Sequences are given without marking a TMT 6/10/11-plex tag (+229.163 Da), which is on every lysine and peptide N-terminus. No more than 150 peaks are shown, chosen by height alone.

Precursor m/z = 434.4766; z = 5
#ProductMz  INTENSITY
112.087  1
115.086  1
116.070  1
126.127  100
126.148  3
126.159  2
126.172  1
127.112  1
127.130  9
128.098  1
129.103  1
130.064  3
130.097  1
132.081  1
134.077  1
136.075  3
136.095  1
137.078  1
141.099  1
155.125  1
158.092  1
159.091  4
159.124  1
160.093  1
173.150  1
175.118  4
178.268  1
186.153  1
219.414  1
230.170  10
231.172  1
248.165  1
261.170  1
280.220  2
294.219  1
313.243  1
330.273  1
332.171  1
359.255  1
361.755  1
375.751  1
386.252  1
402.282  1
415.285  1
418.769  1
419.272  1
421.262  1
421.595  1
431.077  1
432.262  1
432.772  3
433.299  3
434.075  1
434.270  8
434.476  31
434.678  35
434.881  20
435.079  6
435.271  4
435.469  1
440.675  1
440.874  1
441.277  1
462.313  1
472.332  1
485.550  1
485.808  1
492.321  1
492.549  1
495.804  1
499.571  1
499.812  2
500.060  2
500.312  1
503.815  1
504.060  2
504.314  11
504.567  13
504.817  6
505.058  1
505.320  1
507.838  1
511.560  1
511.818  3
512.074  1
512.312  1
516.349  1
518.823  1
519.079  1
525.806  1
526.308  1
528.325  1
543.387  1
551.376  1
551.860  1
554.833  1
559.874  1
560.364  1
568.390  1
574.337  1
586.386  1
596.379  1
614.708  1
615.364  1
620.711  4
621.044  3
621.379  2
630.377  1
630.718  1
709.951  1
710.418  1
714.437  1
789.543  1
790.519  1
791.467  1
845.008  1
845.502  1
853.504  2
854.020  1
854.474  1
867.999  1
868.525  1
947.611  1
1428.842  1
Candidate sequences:
* KYNWSAKAKR [99%]
Error: +3.0 ppm; Bonds covered: 6 of 9; Precursor neutral mass: 2167.347 Da
Identified fragments:
| m/z | ion |
|---|---|
| 175.118 | y1 |
| 516.349 | y5++ |
| 559.874 | y6++ |
| 791.467 | y9++ |
| 294.219 | b1++ |
| 375.751 | b2++ |
| 432.772 | b3++ |
| 525.806 | b4++ |
| 158.092 | y1-NH3 |
| 586.386 | y3-NH3 |
| 472.332 | y4-NH3++ |
| 507.838 | y5-NH3++ |
| 431.077 | prec-NH3^5 |
| 434.476 | prec^5 |
| 112.087 | imm R-NH3 |
| 136.075 | imm Y |
| 159.091 | imm W |
| 230.170 | whole tag |
| 126.127 | reporter ion |
| 127.130 | reporter ion |
| 137.078 | imm Y isotope |
| 160.093 | imm W isotope |
| 231.172 | whole tag isotope |
| 434.678 | prec^5 isotope |
| 434.881 | prec^5 2nd isotope |
| 435.079 | prec^5 3rd isotope |
| 526.308 | b4++ isotope |

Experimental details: Species listed for the study: Homo sapiens and Rattus norvegicus. The proteins underwent Arg-C digestion. Fragmentation by HCD; spectra measured on Orbitrap Fusion Lumos.